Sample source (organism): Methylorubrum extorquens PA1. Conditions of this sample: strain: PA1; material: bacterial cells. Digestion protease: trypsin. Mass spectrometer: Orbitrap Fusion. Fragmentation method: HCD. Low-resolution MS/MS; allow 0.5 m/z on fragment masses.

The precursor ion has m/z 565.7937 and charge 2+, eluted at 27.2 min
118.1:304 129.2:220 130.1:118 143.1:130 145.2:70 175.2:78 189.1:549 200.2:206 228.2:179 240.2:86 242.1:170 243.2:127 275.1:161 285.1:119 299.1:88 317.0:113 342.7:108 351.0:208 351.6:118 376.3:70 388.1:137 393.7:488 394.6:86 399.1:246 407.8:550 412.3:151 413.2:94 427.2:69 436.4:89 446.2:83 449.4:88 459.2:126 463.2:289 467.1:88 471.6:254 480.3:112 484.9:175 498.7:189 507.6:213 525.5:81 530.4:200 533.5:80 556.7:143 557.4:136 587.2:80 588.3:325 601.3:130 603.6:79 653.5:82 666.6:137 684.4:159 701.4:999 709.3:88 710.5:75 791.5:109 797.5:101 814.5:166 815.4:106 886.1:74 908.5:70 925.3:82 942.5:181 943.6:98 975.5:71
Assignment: SGKDAAGNLQAV (99%)
Modified residues: none
Calculated monoisotopic mass: 1129.5728 Da
Intensity explained: 41%
Backbone bonds with an ion: 9 of 11
Protein match: Cold-shock protein (cspA, A0A1S1P6F4)
Residues: 58-69
Organism: Methylorubrum extorquens
Measured neutral mass: 1129.573 Da
Peak labels:
- b8, 701.4
- b9^2, 407.8
- y2, 189.1
- y1, 118.1
- b6, 530.4
- b10, 942.5
- b9, 814.5
- b8-17, 684.4
- y4-18, 412.3
- precursor-18^2, 556.7
- b4, 388.1
- y6, 601.3
- b5, 459.2
- y3, 317.0
- b9 iso1, 815.4
- b9-17, 797.5
- b10 iso1, 943.6
- b7, 587.2
- b2, 145.2